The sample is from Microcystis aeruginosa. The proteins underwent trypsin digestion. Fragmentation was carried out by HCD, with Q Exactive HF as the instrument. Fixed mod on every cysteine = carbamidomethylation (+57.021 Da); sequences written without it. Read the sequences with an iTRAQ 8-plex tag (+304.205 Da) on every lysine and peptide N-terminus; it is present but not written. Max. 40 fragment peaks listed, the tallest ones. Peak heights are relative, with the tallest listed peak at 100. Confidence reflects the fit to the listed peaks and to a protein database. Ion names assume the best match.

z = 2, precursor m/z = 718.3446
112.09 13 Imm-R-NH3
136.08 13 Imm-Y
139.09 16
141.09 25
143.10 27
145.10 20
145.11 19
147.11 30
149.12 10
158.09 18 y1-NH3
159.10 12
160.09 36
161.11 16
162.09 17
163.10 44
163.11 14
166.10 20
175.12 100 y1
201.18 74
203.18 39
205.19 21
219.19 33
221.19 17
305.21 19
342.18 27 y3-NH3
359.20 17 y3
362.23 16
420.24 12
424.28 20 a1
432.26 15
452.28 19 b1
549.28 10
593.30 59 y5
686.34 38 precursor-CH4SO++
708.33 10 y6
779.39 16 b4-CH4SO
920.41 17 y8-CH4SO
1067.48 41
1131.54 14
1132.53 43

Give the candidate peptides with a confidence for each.
FM(ox)EDYAPSR (confidence 99%)

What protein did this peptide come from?
Succinate dehydrogenase flavoprotein subunit (MAE_56250, B0JHN5), residues 263 to 271.